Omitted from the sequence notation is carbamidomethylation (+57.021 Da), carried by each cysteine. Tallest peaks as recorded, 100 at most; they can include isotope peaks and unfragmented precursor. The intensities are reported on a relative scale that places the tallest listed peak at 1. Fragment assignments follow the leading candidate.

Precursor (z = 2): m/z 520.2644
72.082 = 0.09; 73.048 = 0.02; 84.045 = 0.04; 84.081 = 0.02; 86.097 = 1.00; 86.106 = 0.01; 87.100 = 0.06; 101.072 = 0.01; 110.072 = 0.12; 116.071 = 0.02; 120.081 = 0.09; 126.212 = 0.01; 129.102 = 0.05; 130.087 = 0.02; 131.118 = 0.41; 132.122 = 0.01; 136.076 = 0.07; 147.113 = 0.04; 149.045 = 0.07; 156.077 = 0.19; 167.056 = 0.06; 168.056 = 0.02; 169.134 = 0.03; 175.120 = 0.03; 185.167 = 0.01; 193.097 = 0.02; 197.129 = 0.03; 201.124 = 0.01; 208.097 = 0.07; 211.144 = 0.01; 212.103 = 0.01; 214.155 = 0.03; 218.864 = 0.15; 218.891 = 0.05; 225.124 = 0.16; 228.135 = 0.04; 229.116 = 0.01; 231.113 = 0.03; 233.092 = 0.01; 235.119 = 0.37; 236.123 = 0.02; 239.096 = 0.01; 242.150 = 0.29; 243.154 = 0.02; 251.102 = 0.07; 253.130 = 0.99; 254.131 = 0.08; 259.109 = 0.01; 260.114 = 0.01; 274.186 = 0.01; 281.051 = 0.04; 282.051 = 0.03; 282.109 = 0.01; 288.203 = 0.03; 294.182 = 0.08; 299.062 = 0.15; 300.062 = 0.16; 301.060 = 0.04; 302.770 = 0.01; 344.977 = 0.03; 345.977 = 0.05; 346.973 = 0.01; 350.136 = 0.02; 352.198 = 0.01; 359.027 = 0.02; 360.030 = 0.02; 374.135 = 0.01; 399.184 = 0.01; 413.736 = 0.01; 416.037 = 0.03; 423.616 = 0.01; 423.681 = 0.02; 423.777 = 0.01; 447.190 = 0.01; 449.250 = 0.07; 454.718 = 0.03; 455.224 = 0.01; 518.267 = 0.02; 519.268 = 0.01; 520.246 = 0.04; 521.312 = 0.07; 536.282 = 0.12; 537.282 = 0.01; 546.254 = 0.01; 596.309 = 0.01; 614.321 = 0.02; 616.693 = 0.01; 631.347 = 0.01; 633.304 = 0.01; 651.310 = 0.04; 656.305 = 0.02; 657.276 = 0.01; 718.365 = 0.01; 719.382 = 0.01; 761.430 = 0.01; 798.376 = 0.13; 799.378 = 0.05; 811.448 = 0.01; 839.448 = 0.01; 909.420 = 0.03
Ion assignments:
156.08  y1
253.13  y2
352.20  y3
449.25  y4
536.28  y5
651.31  y6
798.38  y7
242.15  b2
235.12  y2-H2O
518.27  y5-H2O
633.30  y6-H2O
454.72  y8-H2O++
225.12  b2-NH3
214.16  a2
169.13  int(PV-CO)
197.13  int(PV)
294.18  int(PVP)
350.14  int(FDS)
447.19  int(FDSP)
72.08  imm(V)
84.05  imm(Q-NH3)
86.10  imm(L/I)
101.07  imm(Q)
110.07  imm(H)
120.08  imm(F)
87.10  imm(L/I) M+1
236.12  y2-H2O M+1
243.15  b2 M+1
254.13  y2 M+1
455.22  y8-H2O++ M+1
537.28  y5 M+1
799.38  y7 M+1
Plausible peptides:
  LQFDSPVPH: high, 99%
Molecular formula: C48H70N12O14
Precursor mass error: +0.8 ppm
Matched intensity: 64%
From protein: Pyruvate kinase (Pyk, O62619)
Location: 36-44
Protein's organism: Drosophila melanogaster
Neutral mass: 1038.514 Da
Order not shown by the fragments: L1-Q2

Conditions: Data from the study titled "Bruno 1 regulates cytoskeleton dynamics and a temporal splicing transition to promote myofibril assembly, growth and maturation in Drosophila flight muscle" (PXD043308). Sample from Drosophila melanogaster. Experimental condition: material: flight muscle. The digest was prepared with trypsin. Run on Q Exactive HF, fragmented with HCD.